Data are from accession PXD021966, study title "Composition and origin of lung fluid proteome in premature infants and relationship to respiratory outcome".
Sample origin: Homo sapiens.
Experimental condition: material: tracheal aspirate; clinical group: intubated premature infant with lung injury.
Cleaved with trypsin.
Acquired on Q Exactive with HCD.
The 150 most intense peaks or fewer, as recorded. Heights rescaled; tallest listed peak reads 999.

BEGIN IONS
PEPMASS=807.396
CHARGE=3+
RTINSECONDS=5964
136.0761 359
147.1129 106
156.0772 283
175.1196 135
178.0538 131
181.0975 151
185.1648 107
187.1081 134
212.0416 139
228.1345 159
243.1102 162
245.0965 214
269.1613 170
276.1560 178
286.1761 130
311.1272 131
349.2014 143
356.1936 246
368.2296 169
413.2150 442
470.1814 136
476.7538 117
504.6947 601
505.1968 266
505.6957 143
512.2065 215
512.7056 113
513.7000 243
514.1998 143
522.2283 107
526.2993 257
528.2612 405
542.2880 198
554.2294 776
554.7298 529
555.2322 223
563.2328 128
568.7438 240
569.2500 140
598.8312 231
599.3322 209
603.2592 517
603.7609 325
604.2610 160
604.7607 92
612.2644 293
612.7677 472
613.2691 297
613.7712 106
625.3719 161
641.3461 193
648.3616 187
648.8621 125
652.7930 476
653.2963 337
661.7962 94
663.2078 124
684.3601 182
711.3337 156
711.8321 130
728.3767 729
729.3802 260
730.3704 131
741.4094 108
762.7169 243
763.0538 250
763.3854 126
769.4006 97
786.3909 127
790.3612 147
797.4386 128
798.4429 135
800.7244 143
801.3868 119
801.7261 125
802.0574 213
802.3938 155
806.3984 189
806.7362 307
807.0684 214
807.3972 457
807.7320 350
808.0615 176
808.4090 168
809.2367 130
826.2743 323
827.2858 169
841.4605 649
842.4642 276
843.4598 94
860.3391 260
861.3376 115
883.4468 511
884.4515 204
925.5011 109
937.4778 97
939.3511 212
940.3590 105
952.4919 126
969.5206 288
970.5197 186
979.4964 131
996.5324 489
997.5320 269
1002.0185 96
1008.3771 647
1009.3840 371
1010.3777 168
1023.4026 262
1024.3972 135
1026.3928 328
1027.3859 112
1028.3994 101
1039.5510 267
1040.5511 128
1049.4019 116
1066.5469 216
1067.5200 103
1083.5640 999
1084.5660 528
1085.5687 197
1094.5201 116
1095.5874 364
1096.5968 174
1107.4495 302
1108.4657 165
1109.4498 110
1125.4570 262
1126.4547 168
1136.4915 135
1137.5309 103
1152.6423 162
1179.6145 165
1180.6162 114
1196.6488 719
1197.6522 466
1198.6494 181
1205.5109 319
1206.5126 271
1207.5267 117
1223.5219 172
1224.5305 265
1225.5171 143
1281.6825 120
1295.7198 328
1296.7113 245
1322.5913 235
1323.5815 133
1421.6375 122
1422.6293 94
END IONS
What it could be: {"M[Oxidation]PCAEDYLSVVLNQLCVLHEK": "80%", "PM[Oxidation]CAEDYLSVVLNQLCVLHEK": "10%"}
The order of two neighbouring residues is in doubt.
Measured neutral mass: 2419.166 Da
Ions assigned, assuming the first: Imm-Y (136.0761), y1 (147.1129), b2-CH4SO (181.0975), int(SV) (187.1081), int(LN) (228.1345), int(NQ) (243.1102), b2 (245.0965), y2 (276.1560), int(SVV) (286.1761), int(LNQ) (356.1936), y3 (413.2150), y8-NH3^2 (476.7538), y4 (526.2993), y9^2 (542.2880), y10^2 (598.8312), y10^2+i (599.3322), y5 (625.3719), y11^2 (648.3616), y11^2+i (648.8621), b6 (663.2078), y6 (728.3767), y6+i (729.3802), y13^2 (741.4094), precursor-H2O^3 (801.3868), precursor-H2O^3+i (801.7261), precursor-H2O^3+2i (802.0574), precursor-H2O^3+3i (802.3938), precursor^3 (807.3972), precursor^3+i (807.7320), precursor^3+2i (808.0615), b7 (826.2743), y7 (841.4605), y7+i (842.4642), y8-NH3 (952.4919), y8 (969.5206), y8+i (970.5197), b9-H2O (1008.3771), b9-H2O+i (1009.3840), b9 (1026.3928), y9-NH3 (1066.5469), y9 (1083.5640), y9+i (1084.5660), y9+2i (1085.5687), b10-H2O (1107.4495), b10 (1125.4570), b10+i (1126.4547), b20^2 (1137.5309), y10-NH3 (1179.6145), y10-NH3+i (1180.6162), y10 (1196.6488), y10+i (1197.6522), y10+2i (1198.6494), b11 (1224.5305), y11 (1295.7198)